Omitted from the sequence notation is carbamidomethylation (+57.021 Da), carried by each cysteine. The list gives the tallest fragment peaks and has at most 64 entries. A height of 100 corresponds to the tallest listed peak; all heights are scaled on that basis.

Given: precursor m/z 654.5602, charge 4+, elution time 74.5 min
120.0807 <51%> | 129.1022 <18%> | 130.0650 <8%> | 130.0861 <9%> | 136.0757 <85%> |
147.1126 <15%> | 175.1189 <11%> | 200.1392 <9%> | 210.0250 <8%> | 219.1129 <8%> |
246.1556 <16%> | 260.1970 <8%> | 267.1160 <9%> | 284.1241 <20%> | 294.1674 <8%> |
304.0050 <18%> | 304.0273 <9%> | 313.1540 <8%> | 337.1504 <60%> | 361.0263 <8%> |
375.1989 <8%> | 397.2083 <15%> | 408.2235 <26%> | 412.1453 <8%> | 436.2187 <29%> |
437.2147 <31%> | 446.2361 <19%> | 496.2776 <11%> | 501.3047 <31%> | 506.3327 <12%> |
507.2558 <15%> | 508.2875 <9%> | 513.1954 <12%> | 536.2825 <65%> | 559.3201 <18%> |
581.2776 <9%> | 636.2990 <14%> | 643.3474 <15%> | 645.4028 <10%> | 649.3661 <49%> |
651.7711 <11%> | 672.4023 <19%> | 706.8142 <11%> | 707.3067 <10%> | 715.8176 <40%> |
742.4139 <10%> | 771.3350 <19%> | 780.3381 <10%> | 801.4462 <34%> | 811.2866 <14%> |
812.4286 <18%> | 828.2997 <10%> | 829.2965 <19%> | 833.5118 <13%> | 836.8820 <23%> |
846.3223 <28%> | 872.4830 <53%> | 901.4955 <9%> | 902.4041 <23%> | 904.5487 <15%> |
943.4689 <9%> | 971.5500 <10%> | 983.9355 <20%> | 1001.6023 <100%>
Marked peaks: y1 +K = 147.1126 | y2 +L = 260.1970 | y11 2+ = 715.8176 | y12 2+ +E = 780.3381 | y13 2+ +I = 836.8820 | y14 2+ +M = 902.4041 | y15 2+ +Y = 983.9355 | b4 = 437.2147 | b4 2+ = 219.1129 | b5 +V = 536.2825 | b6 +I = 649.3661 | b7 +Y = 812.4286 | b8 +M = 943.4689 | y1-H2O = 129.1022 | y1-NH3 = 130.0861 | y11-H2O 2+ = 706.8142 | y11-NH3 2+ = 707.3067 | y12-H2O 2+ = 771.3350 | a5 = 508.2875 | imm Y = 136.0757
Assignment: HGLEVIYMIEPIDEYCVQQLK plus a calcium ion in place of two protons (+37.947 Da), site not determined [40%]; alternatively something else [60%]

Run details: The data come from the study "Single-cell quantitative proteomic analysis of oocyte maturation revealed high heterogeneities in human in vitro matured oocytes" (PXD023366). The biological material was derived from Homo sapiens. Conditions of this sample: material: oocyte (single cell); time: metaphase II; treatment: in vitro maturation. Proteins were proteolysed with trypsin. Instrument = Q Exactive HF; fragmentation = HCD.